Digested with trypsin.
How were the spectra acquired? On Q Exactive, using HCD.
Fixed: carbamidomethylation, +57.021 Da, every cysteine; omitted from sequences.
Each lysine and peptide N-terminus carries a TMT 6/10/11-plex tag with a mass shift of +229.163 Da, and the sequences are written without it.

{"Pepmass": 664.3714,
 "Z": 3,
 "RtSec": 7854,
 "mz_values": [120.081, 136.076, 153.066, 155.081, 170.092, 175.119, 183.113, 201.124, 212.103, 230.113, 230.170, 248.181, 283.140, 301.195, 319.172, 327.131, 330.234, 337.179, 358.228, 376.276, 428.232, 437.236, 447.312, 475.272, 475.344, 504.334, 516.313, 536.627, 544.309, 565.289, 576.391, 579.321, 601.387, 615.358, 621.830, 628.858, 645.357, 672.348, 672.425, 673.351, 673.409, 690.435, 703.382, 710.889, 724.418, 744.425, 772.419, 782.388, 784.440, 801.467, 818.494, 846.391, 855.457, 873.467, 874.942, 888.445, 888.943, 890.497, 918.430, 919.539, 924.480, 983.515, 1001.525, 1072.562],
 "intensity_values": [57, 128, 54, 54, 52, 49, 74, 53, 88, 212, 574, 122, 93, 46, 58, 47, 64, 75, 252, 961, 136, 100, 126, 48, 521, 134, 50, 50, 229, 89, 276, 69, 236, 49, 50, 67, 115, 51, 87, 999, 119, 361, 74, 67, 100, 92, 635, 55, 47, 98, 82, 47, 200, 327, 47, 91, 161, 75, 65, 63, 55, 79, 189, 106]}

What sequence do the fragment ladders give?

For the precursor at m/z 664.3714 in charge state 3+, the neutral mass is 1990.092 Da.

Beginning at water plus a proton (19.018), read the y ions from the C-terminus:
y1 376.276: +357.258 = K(+229.16)
y2 475.344: +99.068 = V
y3 576.391: +101.047 = T
y4 690.435: +114.044 = N
y5 818.494: +128.059 = Q
y6 919.539: +101.045 = T
Whole peptide (MH+) minus the last y ion: 1071.56 = an unread stretch

b series | from N-terminus | start H+ (1.007):
b1 358.228: +357.221 = Q with the terminal +229.16
b2 544.309: +186.081 = W
b3 673.351: +129.042 = E
b4 772.419: +99.068 = V
b5 873.467: +101.048 = T
b6 1001.525: +128.058 = Q
b7 1072.562: +71.037 = A

Spectrum assigned to QWEVTQATQNTVK (calc. 1990.089 Da).

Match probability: 99%
Peak annotations: 673.351 b3, 376.276 y1, 772.419 b4, 230.170 cleaved tag, 475.344 y2, 690.435 y4, 873.467 b5, 576.391 y3, 358.228 b1, 544.309 b2, 230.113 TQ internal, 855.457 b5-H2O, 1001.525 b6, 673.409 y4-NH3, 645.357 a3, 1072.562 b7, 801.467 y5-NH3, 744.425 a4, 212.103 TQ-H2O internal, 672.425 y4-H2O, 818.494 y5, 983.515 b6-H2O, 183.113 VT-H2O internal, 330.234 a1, 919.539 y6, 201.124 VT internal, 516.313 a2